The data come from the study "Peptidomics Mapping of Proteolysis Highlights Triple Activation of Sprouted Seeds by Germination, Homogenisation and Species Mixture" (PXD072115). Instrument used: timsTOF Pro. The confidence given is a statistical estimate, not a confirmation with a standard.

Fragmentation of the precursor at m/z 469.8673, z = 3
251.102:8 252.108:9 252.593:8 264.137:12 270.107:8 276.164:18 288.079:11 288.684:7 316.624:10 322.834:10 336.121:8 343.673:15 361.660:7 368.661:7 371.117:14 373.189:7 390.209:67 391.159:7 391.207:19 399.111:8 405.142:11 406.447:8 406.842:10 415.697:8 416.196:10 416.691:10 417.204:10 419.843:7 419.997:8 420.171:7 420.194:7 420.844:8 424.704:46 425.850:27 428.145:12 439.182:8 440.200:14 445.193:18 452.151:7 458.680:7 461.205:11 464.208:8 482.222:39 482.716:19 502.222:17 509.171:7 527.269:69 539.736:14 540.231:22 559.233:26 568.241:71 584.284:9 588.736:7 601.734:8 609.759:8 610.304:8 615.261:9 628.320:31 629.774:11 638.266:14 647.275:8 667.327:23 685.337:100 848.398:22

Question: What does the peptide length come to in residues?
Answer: 14 residues in total.

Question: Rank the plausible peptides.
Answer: GGGTGDDYGTHNTR
Match probability: 0.99
Other candidates: n/a

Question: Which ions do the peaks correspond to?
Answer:
m/z 276.164: y2
m/z 390.209: y3
m/z 527.269: y4
m/z 264.137: y4(2+)
m/z 628.320: y5
m/z 685.337: y6
m/z 848.398: y7
m/z 424.704: y7(2+)
m/z 482.222: y8(2+)
m/z 539.736: y9(2+)
m/z 568.241: y10(2+)
m/z 647.275: y12(2+)
m/z 610.304: y5-H2O
m/z 667.327: y6-H2O
m/z 415.697: y7-H2O(2+)
m/z 559.233: y10-H2O(2+)
m/z 609.759: y11-H2O(2+)
m/z 638.266: y12-H2O(2+)
m/z 252.108: HN internal
m/z 336.121: DYG internal

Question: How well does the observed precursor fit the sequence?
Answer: The calculated m/z equals 469.8676; accordingly, the error equals -0.7 ppm.

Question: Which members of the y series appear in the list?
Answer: y2, y3, y4, y5, y6, y7, y8, y9, y10 and y12.

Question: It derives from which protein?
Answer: Dehydrin DHN3 (DHN, A0A1S2Z0P8, Cicer arietinum), residues 79 to 92.